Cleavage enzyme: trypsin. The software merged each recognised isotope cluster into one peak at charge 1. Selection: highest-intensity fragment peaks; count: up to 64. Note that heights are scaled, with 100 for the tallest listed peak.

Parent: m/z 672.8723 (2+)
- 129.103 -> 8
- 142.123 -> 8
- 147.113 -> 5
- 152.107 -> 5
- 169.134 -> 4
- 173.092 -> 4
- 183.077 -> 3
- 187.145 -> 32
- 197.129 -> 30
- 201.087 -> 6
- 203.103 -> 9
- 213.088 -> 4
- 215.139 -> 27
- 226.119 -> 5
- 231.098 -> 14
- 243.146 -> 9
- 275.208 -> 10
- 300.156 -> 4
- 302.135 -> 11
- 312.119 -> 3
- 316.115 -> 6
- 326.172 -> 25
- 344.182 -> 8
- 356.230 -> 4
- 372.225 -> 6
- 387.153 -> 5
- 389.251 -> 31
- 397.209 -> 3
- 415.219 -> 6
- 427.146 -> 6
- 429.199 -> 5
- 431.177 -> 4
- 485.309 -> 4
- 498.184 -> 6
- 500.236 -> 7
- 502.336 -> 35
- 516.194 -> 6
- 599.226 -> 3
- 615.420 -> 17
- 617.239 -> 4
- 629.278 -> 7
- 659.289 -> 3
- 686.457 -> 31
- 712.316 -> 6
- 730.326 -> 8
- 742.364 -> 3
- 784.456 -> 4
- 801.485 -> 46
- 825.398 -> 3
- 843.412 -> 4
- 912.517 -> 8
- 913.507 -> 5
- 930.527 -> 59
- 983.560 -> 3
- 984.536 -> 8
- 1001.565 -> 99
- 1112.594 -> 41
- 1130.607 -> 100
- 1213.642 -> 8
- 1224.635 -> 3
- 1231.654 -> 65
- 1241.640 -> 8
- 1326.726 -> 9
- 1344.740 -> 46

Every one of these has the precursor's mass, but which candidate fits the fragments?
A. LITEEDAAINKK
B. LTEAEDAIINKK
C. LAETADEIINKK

Choose B, LTEAEDAIINKK. b and y ion matches: 6 for A, 17 for B and 10 for C.

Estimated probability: 99%
Interpreted peaks: y1-18 (129.103), y1 (147.113), int. EA-28 (173.092), int. EA-18 (183.077), a2 (187.145), b2-18 (197.129), int. EA (201.087), int. TE-28 (203.103), int. TE-18 (213.088), b2 (215.139), int. TE (231.098), int. NK (243.146), y2 (275.208), int. DAI (300.156), int. TEA (302.135), int. AED (316.115), b3-18 (326.172), b3 (344.182), int. INK (356.230), y3-17 (372.225), int. AEDA (387.153), y3 (389.251), b4-18 (397.209), b4 (415.219), int. EDAI (429.199), int. TEAE (431.177), y4-17 (485.309), y4 (502.336), y5 (615.420), b6 (659.289), y6 (686.457), b7-18 (712.316), b7 (730.326), y7-17 (784.456), y7 (801.485), b8-18 (825.398), b8 (843.412), y8-18 (912.517), y8-17 (913.507), y8 (930.527), y9-18 (983.560), y9-17 (984.536), y9 (1001.565), y10-18 (1112.594), y10 (1130.607), y11-18 (1213.642), y11 (1231.654), precursor (1344.740)